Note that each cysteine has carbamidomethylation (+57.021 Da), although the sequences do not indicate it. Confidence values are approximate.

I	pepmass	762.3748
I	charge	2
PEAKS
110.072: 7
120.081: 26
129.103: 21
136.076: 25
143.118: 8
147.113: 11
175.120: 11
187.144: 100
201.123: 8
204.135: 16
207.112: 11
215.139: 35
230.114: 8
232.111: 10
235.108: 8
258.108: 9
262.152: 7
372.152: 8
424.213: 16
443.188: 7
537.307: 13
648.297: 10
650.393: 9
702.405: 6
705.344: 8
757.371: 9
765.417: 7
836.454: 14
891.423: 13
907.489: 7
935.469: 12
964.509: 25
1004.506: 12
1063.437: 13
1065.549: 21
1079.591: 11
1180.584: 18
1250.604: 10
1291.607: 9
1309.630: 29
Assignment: TIEDTGAADILGYGK
Posterior probability: 0.90
Lower-ranked matches: nothing close
Molecular formula: C66H106N16O25
Calculated mass: 1522.7515 Da
Matched intensity: 62%
Protein: Peptidase A1 domain-containing protein (SMACR_03889, A0A8S8ZQ20)
Measured neutral mass: 1522.735 Da
Fragment assignments:
129.10	y1-H2O
136.08	imm(Y)
147.11	y1
187.14	a2
204.14	y2
215.14	b2
230.11	internal TGA
258.11	internal AAD
537.31	y5
650.39	y6
765.42	y7
836.45	y8
907.49	y9
964.51	y10
1065.55	y11
1180.58	y12
1291.61	y13-H2O
1309.63	y13

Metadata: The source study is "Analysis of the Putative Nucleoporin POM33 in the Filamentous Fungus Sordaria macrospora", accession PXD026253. The biological source of the sample is Sordaria macrospora. The protease used was trypsin. What were the spectra measured on? Q Exactive HF. The software merged each recognised isotope cluster into one peak at charge 1.